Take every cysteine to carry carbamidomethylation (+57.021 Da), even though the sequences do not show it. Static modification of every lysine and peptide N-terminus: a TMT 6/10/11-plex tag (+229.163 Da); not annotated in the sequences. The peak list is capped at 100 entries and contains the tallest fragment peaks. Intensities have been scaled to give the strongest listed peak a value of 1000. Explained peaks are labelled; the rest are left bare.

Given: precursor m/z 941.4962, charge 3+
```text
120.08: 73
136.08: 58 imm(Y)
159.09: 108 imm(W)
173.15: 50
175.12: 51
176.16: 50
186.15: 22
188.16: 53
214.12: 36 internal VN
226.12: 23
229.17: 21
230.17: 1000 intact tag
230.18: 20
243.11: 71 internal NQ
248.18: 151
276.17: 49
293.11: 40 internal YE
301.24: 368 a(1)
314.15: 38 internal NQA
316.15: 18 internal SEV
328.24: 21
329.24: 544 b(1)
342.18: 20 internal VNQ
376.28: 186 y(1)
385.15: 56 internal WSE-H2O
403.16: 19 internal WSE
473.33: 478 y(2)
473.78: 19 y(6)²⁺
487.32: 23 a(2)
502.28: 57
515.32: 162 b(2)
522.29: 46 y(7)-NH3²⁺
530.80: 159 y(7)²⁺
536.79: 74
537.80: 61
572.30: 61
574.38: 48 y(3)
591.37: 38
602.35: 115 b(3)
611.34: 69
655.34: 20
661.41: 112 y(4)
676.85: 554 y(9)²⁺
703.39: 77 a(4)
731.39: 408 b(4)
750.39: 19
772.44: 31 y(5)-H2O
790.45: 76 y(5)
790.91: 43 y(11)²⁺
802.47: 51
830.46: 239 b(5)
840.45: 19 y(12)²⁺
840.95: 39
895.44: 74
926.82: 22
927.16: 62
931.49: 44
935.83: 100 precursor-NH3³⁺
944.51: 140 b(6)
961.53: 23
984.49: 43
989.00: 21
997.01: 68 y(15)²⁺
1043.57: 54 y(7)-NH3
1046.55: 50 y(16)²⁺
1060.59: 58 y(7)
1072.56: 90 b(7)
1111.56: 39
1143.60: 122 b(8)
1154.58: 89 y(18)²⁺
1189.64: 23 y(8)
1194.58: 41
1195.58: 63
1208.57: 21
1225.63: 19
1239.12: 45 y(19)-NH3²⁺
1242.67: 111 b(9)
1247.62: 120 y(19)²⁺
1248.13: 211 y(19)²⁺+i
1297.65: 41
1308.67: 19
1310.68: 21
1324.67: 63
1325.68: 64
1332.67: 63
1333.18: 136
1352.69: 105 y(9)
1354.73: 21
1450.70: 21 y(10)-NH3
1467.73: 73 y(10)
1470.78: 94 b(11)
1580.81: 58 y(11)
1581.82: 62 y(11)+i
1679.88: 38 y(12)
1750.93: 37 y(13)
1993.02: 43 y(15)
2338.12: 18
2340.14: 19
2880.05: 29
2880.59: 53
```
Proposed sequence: VWSEVNQAVLDYENRESTPK
Confidence in the match: 0.99
Modifications: only the fixed ones
Molecular formula: C119[13C]8H198N30[15N]2O40
Precursor mass error: +0.5 ppm
Bond coverage: 19 of 19
Protein's organism: Homo sapiens

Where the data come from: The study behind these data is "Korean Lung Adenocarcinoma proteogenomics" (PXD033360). Organism(s): Homo sapiens. Recorded for this sample: material: lung tissue; clinical group: never-smoker lung adenocarcinoma without EGFR or ALK alteration; extract: tryptic peptides, high-pH reversed-phase fraction, global proteome; fraction: 14. Digestion enzyme: trypsin. Acquisition details: instrument Q Exactive, fragmentation HCD.